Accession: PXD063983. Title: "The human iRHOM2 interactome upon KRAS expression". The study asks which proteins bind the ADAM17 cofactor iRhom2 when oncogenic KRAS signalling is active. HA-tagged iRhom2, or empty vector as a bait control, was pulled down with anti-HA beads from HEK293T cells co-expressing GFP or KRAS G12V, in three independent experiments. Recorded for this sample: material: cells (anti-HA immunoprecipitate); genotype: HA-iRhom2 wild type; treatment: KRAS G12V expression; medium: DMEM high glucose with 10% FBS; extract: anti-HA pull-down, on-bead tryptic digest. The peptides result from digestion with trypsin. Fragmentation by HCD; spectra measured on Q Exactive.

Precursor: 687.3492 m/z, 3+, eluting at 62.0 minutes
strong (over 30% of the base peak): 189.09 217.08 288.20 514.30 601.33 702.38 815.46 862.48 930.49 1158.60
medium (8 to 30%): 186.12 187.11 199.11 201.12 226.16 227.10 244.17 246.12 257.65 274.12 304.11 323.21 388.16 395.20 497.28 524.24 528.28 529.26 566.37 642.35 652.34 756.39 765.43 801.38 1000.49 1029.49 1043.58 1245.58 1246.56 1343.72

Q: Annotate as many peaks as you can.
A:
- a2, 189.09
- internal PE-28, 199.11
- b2, 217.08
- internal PE, 227.10
- internal SW-28, 246.12
- y4^2, 257.65
- internal SW, 274.12
- y2, 288.20
- b3, 304.11
- internal SWN, 388.16
- y4-17, 497.28
- y4, 514.30
- internal NLK[Carbamidomethyl]D, 528.28
- internal K[Carbamidomethyl]DLD, 529.26
- y5, 601.33
- y6, 702.38
- y7, 815.46
- y8, 930.49
- y9, 1043.58
- y10, 1158.60
- b10, 1245.58
- y11, 1343.72

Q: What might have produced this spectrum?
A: SESWNLK[Carbamidomethyl]DLDITSPELR - 0.85

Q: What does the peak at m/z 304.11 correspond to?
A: The ion b3 accounts for m/z 304.11: the first 3 residues (SES), charge 1+.

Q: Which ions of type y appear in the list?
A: y2, y4, y5, y6, y7, y8, y9, y10 and y11.

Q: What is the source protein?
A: E3 ubiquitin-protein ligase TRIM21 (TRIM21, P19474), residues 254 to 270.

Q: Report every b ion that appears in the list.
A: b2, b3 and b10.